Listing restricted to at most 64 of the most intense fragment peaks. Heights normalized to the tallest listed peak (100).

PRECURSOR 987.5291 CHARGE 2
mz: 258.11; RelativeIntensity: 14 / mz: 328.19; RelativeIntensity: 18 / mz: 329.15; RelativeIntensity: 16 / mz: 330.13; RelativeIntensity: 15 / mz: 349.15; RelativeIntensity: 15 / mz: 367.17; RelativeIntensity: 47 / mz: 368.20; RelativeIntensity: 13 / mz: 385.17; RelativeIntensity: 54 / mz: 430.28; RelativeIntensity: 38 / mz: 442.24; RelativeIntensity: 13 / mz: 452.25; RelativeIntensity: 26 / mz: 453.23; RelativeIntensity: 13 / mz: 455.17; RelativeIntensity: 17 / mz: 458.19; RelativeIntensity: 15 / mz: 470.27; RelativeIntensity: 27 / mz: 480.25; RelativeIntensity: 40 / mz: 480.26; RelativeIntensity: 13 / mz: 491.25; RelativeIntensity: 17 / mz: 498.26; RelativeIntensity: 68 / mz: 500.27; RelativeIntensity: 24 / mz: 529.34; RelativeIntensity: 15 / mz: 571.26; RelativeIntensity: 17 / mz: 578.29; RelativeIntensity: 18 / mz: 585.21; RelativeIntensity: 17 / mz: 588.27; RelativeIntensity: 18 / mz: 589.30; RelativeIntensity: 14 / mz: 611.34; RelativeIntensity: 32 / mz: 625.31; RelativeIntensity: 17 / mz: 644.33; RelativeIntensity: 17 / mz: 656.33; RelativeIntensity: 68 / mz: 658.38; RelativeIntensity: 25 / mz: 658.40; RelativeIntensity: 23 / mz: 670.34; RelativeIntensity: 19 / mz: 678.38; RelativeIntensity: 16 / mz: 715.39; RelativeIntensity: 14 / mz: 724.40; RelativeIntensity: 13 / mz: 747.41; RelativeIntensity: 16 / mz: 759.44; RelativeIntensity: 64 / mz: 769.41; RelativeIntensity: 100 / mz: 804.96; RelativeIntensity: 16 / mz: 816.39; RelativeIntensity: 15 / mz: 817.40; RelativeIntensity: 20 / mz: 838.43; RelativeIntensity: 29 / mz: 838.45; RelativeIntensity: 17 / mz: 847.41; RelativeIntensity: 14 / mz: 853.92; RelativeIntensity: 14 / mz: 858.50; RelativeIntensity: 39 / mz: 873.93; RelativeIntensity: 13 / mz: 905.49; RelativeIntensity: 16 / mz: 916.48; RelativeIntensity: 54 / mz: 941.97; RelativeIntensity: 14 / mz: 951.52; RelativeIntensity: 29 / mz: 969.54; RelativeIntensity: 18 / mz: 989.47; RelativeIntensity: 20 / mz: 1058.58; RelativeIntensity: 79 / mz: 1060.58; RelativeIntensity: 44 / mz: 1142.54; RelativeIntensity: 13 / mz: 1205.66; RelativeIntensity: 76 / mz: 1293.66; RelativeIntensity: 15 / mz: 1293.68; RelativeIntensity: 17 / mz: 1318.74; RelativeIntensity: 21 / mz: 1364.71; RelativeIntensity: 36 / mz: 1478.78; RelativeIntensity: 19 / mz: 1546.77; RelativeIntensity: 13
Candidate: VVEAEQLFAEVTEVAALR (very high, 99%)
Mass error: -1.7 ppm
Protein: Spectrin beta chain, non-erythrocytic 4 (SPTBN4, Q9H254)
Position in protein: 856-873
Protein's organism: Homo sapiens
Order taken from the database: V1-E3, A4-Q6, A9-E10, A15-R18
Marked peaks: [(430.28, "y4"), (529.34, "y5"), (658.38, "y6"), (759.44, "y7"), (858.50, "y8"), (1058.58, "y10"), (1205.66, "y11"), (1318.74, "y12"), (328.19, "b3"), (656.33, "b6"), (769.41, "b7"), (916.48, "b8"), (969.54, "y9-H2O"), (715.39, "y13-NH3²⁺"), (329.15, "AEQ internal"), (330.13, "EAE internal"), (458.19, "EAEQ internal")]

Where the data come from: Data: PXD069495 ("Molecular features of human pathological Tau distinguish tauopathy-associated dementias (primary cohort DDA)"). The sample was prepared from Homo sapiens. Sample conditions: material: cerebral cortex; clinical group: chronic traumatic encephalopathy; extract: sarkosyl-insoluble fraction. Protein digestion was performed with trypsin. The spectra were recorded on timsTOF Pro.